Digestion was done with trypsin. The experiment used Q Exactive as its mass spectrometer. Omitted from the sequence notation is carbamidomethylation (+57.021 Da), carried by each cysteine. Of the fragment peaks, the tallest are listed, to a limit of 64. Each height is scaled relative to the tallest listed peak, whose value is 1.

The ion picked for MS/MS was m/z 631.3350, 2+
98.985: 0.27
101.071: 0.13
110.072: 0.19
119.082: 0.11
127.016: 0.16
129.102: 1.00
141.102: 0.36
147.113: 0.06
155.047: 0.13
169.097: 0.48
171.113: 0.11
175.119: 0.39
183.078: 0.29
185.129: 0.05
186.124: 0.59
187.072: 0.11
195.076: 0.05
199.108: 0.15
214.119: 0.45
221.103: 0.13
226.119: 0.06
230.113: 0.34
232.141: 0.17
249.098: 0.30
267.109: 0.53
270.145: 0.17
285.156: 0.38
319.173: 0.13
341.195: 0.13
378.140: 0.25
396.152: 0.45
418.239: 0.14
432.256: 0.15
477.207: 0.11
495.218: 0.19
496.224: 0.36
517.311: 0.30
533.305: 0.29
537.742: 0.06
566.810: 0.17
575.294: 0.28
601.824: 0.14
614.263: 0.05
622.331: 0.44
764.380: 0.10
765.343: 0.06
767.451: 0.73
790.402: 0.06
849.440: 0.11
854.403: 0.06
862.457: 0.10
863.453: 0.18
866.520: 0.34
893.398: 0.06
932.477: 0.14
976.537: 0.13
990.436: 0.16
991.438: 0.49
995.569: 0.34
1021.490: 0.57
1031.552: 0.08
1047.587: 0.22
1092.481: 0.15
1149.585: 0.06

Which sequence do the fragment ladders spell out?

The precursor at m/z 631.3350 with charge 2+ has a neutral mass of 1260.655 Da.

y ladder (C-terminus first), start = water + proton (19.018):
y1 175.119: +156.101 = R
y2 232.141: +57.022 = G
y3 319.173: +87.032 = S
y4 418.239: +99.066 = V
y5 517.311: +99.072 = V
y7 767.451: +250.140 = possibly H + L/I (order not shown)
y8 866.520: +99.069 = V
y9 995.569: +129.049 = E
Delta mass, final y ion to intact peptide (MH+): 266.09 = possibly E + H (order not shown)

b-ion ladder, read starting at the N-terminus, from a single proton (1.007):
b2 267.109: +266.102 = possibly E + H (order not shown)
b3 396.152: +129.043 = E
b4 495.218: +99.066 = V

Together the steps give [266.102]EV[250.140]VVSGR, with each open stretch written as its mass.

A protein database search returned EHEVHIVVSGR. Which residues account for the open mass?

266.102 Da is EH, whose residues add up to 266.102.
250.140 Da is HI, whose residues add up to 250.143.
Its calculated mass is 1260.657 Da, and the precursor gives 1260.655.

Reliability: 0.99
Annotation: 175.119: y1 +R, 232.141: y2 +G, 319.173: y3 +S, 418.239: y4 +V, 517.311: y5 +V, 767.451: y7 +HI, 866.520: y8 +V, 995.569: y9 +E, 566.810: y10^2+ +H, 267.109: b2 +EH, 396.152: b3 +E, 495.218: b4 +V, 249.098: b2-H2O, 378.140: b3-H2O, 477.207: b4-H2O, 614.263: b5-H2O, 622.331: parent-H2O^2+, 110.072: H immonium